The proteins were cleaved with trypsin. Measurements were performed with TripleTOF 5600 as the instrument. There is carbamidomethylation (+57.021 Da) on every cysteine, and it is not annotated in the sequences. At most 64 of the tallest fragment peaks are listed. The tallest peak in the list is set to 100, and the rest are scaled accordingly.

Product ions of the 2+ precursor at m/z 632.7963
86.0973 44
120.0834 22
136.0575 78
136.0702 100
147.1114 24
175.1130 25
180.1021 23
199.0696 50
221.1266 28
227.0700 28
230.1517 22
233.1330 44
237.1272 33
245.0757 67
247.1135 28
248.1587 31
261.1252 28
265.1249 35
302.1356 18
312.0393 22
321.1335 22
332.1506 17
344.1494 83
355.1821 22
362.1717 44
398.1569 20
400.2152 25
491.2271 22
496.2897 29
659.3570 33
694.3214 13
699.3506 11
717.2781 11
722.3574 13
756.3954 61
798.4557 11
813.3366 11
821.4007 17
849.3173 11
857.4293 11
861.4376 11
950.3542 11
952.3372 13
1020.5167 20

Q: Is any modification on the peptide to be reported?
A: The answer is no.

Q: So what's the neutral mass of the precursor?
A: It comes to 1263.578 Da, via (m/z − 1.00728) × 2.

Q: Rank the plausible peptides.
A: EDYTPYTFTK
Confidence in the match: firm

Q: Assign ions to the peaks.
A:
b_2 245.0757
y_6 756.3954
internal YTP 362.1717
y_2 248.1587
b_2-H2O 227.0700
y_1 147.1114
F immonium 120.0834
y_2-H2O 230.1517
y_8 1020.5167
y_7 857.4293